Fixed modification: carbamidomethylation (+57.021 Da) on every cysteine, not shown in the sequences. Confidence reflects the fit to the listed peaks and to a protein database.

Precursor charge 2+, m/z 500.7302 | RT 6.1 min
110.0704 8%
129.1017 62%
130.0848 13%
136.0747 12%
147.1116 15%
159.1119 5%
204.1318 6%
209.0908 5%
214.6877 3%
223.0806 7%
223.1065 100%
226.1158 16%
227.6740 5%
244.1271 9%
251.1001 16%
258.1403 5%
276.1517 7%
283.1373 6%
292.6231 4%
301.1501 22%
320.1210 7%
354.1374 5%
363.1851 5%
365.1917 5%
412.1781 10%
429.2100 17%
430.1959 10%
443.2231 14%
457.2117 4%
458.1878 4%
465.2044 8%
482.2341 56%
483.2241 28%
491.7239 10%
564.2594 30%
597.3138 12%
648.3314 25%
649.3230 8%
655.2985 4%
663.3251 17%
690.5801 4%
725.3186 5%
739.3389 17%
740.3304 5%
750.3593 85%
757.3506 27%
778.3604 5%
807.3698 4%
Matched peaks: y1-H2O 129.1017 | y1-NH3 130.0848 | imm Y 136.0747 | y1 147.1116 | a2 223.1065 | b2 251.1001 | y2-H2O 258.1403 | y2 276.1517 | int. VSN-H2O 283.1373 | int. VSN 301.1501 | b3-H2O 320.1210 | y3 363.1851 | y8 2+ 457.2117 | prec-H2O 2+ 491.7239 | y5 564.2594 | y6 663.3251 | y7 750.3593
Potential peptides:
- SYSVSNSEK	0.99
Calculated monoisotopic mass: 999.4509 Da
Mass error: -5.0 ppm
Cleavages seen: 7 of 8
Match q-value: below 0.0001
From protein: Cathepsin B (CTSB, P07858)
Order not fixed by the main ion series: S5-N6

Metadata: The sample under study is from Homo sapiens. Recorded for this sample: material: colon biopsy tissue; clinical group: severe ulcerative colitis; treatment: none (no infliximab history). Protease for the digest: trypsin. Measured on Orbitrap Exploris 480 (HCD).